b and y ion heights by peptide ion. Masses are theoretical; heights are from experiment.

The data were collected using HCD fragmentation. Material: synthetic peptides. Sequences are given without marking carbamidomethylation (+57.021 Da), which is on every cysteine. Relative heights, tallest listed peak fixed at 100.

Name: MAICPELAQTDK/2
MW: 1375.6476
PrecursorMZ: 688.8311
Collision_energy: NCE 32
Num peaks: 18
147.113 3 y1
203.085 54 b2
262.140 3 y2
316.169 22 b3
363.187 7 y3
451.235 14 y8++
476.200 3 b4
491.246 10 y4
531.250 17 y9++
562.283 19 y5
623.311 1 y11++
675.367 14 y6
804.410 8 y7
901.463 100 y8
1014.475 1 b9
1061.493 34 y9
1174.577 8 y10
1245.614 3 y11

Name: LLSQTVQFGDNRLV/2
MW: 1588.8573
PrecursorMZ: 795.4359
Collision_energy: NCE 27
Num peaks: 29
227.175 43 b2
231.170 3 y2
314.207 13 b3
387.271 5 y3
442.266 9 b4
474.749 2 y8++
501.314 32 y4
524.283 1 y9++
543.314 15 b5
574.807 2 y10++
616.341 11 y5
638.836 7 y11++
642.382 10 b6
673.363 86 y6
680.354 11 b12++
682.352 19 y12++
736.896 6 b13++
738.894 4 y13++
770.441 7 b7
820.431 74 y7
917.509 5 b8
948.490 100 y8
1047.558 50 y9
1089.557 2 b10
1148.606 45 y10
1276.664 9 y11
1359.702 1 b12
1363.696 33 y12
1476.781 1 y13

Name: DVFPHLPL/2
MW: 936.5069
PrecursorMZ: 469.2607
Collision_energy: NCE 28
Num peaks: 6
132.102 100 y1
215.103 23 b2
229.155 28 y2
362.213 20 y6++
576.350 16 y5
723.419 71 y6

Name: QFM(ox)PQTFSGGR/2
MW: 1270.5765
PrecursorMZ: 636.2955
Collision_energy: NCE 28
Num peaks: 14
175.119 6 y1
232.140 1 y2
276.134 12 b2
289.162 2 y3
376.194 7 y4
423.170 10 b3
425.214 24 y8++
498.732 8 y9++
523.262 11 y5
624.310 15 y6
752.369 5 y7
849.421 100 y8
996.457 15 y9
1143.525 2 y10

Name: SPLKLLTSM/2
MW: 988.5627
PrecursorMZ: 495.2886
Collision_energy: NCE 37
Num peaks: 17
150.058 100 y1
185.092 25 b2
237.090 62 y2
270.181 4 b5++
298.176 15 b3
338.138 7 y3
377.247 3 b7++
426.271 13 b4
451.773 8 y8++
539.355 26 b5
564.306 2 y5
652.439 13 b6
692.401 14 y6
753.487 11 b7
805.485 11 y7
840.519 3 b8
902.538 2 y8

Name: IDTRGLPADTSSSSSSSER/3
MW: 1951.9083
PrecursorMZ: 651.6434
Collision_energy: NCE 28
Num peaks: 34
175.119 9 y1
229.118 6 b2
304.162 2 y2
328.690 1 b6++
377.216 7 b7++
391.194 9 y3
412.735 6 b8++
413.680 3 y8++
457.197 2 y9++
470.248 28 b9++
478.226 26 y4
507.720 4 y10++
520.772 43 b10++
543.289 6 b5
564.288 9 b11++
565.258 58 y5
607.804 5 b12++
649.279 16 y13++
652.290 95 y6
656.373 80 b6
738.352 2 b15++
739.322 96 y7
824.462 28 b8
826.354 100 y8
862.906 4 y17++
913.386 52 y9
920.419 6 y18++
939.489 54 b9
1014.433 14 y10
1040.537 19 b10
1127.569 11 b11
1129.460 8 y11
1200.497 3 y12
1214.601 3 b12

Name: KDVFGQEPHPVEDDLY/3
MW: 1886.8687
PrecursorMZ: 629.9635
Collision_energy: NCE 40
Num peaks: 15
182.081 100 y1
244.129 19 b2
295.165 2 y2
338.177 2 b6++
343.198 14 b3
490.266 6 b4
519.754 10 b9++
568.280 4 b10++
617.814 3 b11++
675.346 5 b6
682.336 2 b12++
739.849 4 b13++
797.363 8 b14++
804.389 9 b7
1038.500 15 b9

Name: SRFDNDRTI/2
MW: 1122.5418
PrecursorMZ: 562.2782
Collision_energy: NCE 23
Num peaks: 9
132.102 4 y1
244.140 9 b2
389.251 54 y3
446.207 33 b7++
496.731 8 b8++
506.236 100 b4
618.321 47 y5
735.306 57 b6
880.416 18 y7

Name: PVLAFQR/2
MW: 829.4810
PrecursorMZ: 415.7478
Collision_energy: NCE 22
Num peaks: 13
175.119 3 y1
197.128 81 b2
303.178 3 y2
310.213 18 b3
317.687 2 y5++
367.221 1 y6++
381.250 7 b4
450.246 15 y3
521.283 32 y4
528.318 1 b5
634.367 100 y5
656.377 1 b6
733.436 16 y6

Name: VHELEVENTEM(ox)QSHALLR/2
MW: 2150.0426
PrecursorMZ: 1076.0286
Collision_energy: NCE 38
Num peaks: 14
175.119 15 y1
237.135 97 b2
288.203 7 y2
366.177 100 b3
401.287 7 y3
472.324 8 y4
479.261 17 b4
608.304 22 b5
609.383 6 y5
696.415 8 y6
707.372 9 b6
824.474 9 y7
836.415 2 b7
1444.685 3 y12

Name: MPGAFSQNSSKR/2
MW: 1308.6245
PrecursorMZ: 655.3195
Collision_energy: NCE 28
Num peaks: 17
175.119 9 y1
229.101 5 b2
286.122 5 b3
357.159 12 b4
504.228 4 b5
512.762 4 y9++
541.273 16 y10++
589.799 100 y11++
591.321 3 y5
719.379 5 y6
806.411 24 y7
920.393 2 b9
953.480 28 y8
1024.517 5 y9
1081.538 20 y10
1135.520 4 b11
1178.591 8 y11

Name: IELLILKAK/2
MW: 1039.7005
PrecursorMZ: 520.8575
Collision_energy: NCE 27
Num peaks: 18
147.113 4 y1
218.150 7 y2
243.134 100 b2
343.252 1 y6++
346.245 10 y3
356.218 38 b3
399.794 21 y7++
459.329 22 y4
464.315 13 y8++
469.302 15 b4
572.413 43 y5
582.386 7 b5
685.497 46 y6
695.470 2 b6
798.581 91 y7
823.565 1 b7
894.602 3 b8
927.624 25 y8